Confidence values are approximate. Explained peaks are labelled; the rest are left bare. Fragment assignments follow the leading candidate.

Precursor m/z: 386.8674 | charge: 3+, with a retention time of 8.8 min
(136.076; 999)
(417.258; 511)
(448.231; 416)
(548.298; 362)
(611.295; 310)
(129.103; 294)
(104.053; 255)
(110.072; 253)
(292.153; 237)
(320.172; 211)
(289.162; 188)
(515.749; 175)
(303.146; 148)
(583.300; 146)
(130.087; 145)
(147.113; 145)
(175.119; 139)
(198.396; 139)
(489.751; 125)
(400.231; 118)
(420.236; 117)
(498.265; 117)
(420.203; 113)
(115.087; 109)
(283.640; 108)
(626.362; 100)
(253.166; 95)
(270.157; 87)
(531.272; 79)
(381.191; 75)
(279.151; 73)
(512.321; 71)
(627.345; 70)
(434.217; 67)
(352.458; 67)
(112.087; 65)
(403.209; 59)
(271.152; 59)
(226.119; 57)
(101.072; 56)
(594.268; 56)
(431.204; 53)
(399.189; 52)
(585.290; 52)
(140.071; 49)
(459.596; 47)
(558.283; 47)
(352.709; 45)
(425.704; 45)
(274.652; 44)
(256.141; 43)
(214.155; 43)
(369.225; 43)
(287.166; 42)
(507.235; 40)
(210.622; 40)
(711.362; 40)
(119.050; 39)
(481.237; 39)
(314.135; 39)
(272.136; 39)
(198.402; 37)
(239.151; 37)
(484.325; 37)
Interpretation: no reliable match

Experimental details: The sample was prepared from Homo sapiens. Conditions of this sample: strain: HEK293; material: cells; fraction: 10. Peptides were produced with trypsin as the protease. Fragment ions were generated by HCD.